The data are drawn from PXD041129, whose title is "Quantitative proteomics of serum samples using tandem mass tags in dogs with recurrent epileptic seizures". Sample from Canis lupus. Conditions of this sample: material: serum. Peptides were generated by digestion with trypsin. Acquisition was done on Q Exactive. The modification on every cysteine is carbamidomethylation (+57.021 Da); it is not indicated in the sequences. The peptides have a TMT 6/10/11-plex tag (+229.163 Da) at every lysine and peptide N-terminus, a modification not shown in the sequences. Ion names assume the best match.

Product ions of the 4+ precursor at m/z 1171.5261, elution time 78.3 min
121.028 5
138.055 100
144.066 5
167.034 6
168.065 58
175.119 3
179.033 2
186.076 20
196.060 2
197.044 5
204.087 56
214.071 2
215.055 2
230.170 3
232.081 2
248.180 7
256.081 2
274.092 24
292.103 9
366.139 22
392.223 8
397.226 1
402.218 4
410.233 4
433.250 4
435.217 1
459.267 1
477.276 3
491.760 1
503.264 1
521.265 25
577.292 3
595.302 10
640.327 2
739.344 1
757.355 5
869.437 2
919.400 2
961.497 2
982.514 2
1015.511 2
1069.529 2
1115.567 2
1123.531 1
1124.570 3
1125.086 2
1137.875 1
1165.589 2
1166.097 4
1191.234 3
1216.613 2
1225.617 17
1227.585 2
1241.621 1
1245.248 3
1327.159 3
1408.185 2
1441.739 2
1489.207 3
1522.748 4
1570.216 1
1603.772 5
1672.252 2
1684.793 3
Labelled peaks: ox HexNAc fragment at 138.055 | ox HexNAc fragment at 144.066 | ox HexNAc-2H2O at 168.065 | y1 at 175.119 | ox HexNAc-H2O at 186.076 | ox HexNAc at 204.087 | cleaved tag at 230.170 | ox NeuAc-H2O at 274.092 | ox NeuAc at 292.103 | ox HexHexNAc at 366.139 | b2 at 402.218 | b6^2+ at 435.217 | b7^2+ at 491.760 | b3 at 503.264 | b4 at 640.327 | b6 at 869.437 | b7 at 982.514 | Y1^2+ at 1225.617 | b9 at 1241.621 | Y2^2+ at 1327.159 | Y3^2+ at 1408.185 | Y4^2+ at 1489.207 | Y5^2+ at 1570.216
Candidate: GDTHTQIMQGLGFNLTER, glycosylated (about 2434 Da of glycan, composition uncertain), taking the precursor as the M+2 isotope peak [0.90]